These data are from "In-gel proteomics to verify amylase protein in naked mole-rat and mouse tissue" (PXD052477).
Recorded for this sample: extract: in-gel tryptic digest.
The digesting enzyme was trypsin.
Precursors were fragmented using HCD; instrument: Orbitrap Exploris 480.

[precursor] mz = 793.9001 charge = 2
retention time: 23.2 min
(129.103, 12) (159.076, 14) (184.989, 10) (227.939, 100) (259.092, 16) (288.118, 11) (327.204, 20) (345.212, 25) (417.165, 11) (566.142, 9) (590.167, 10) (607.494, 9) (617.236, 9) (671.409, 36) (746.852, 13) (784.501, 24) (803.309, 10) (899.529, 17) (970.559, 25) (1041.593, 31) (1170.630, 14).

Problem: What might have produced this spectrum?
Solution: {"SAEEEAADLPTKPTK": "confident, 99%"}

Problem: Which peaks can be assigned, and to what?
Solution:
y(6): 671.409
y(10): 1041.593
y(3): 345.212
y(9): 970.559
y(7): 784.501
y(3)-H2O: 327.204
y(8): 899.529
int(EE): 259.092
y(11): 1170.630
b(2): 159.076
y(1)-H2O: 129.103
b(4): 417.165
b(3): 288.118
b(8): 803.309
b(6): 617.236

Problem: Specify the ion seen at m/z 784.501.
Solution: m/z 784.501 is y(7): the last 7 residues (LPTKPTK), charge 1+.

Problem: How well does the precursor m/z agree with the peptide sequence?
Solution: m/z calculated: 793.8990. Resulting error: +1.3 ppm.